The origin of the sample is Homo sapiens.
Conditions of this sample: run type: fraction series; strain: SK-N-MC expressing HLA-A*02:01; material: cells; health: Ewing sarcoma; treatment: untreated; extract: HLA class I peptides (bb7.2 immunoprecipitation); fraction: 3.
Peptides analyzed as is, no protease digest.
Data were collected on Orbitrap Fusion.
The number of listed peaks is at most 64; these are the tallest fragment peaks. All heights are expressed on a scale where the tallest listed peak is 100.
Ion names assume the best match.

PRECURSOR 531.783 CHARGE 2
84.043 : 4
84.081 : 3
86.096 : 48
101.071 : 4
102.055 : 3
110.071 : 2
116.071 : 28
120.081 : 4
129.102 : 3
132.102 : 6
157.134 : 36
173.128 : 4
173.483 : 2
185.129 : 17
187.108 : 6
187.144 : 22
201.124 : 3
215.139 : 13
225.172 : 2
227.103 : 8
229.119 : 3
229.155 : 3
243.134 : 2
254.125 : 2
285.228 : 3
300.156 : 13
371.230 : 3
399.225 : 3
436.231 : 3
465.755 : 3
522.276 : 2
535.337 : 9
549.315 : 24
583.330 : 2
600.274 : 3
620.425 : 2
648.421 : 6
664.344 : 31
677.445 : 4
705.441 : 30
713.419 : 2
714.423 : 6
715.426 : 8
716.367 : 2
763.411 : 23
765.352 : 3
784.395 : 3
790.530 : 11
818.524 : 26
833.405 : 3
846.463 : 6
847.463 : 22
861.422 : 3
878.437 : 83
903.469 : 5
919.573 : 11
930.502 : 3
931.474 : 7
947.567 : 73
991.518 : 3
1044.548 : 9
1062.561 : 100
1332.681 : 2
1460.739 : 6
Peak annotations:
- 1062.56: prec
- 878.44: y7
- 86.10: L/I immonium
- 157.13: a2
- 664.34: y5
- 549.32: y4
- 763.41: y6
- 185.13: b2
- 300.16: b3
- 931.47: b8
- 132.10: y1
- 903.47: a8
- 120.08: F immonium
- 991.52: y8
- 399.23: b4
- 784.40: b7
- 371.23: a4
Best candidate: ALDVDNRFL
ID confidence: near certain, 99%
Mods: none
Formula: C47H75N13O15
Explained intensity: 52%
Species: Homo sapiens
Precursor neutral mass: 1061.551 Da